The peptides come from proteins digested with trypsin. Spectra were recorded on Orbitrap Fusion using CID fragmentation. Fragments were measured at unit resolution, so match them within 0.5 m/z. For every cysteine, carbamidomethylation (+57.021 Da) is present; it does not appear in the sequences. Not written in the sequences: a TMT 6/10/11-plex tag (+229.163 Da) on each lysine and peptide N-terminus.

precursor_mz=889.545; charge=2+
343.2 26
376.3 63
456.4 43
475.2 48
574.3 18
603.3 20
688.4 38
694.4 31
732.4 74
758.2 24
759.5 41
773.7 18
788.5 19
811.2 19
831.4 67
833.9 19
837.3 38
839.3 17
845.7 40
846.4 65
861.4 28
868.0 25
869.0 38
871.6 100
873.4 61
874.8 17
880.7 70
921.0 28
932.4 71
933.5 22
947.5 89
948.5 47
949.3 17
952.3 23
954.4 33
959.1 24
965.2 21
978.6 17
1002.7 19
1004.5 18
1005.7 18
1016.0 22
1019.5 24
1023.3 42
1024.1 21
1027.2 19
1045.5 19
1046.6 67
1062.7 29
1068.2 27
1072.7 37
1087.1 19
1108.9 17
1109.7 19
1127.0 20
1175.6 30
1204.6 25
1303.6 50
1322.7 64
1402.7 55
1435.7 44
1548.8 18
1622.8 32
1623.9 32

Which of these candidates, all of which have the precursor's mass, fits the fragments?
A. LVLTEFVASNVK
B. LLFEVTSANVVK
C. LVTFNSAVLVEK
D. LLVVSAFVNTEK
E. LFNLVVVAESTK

B. Series b and y, matched ions: 8 for A, 21 for B, 4 for C, 6 for D and 4 for E.

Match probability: 99%
Assigned peaks:
947.5 → y7
732.4 → b4
932.4 → b6
880.7 → prec-H2O^2
1046.6 → y8
831.4 → b5
846.4 → y6
1322.7 → y10
376.3 → y1
1402.7 → b11
1303.6 → b10
475.2 → y2
948.5 → y7 isotope
1435.7 → y11
456.4 → b2
759.5 → y5
688.4 → y4
1175.6 → y9
343.2 → b1
1204.6 → b9
1019.5 → b7
933.5 → b6 isotope
603.3 → b3
574.3 → y3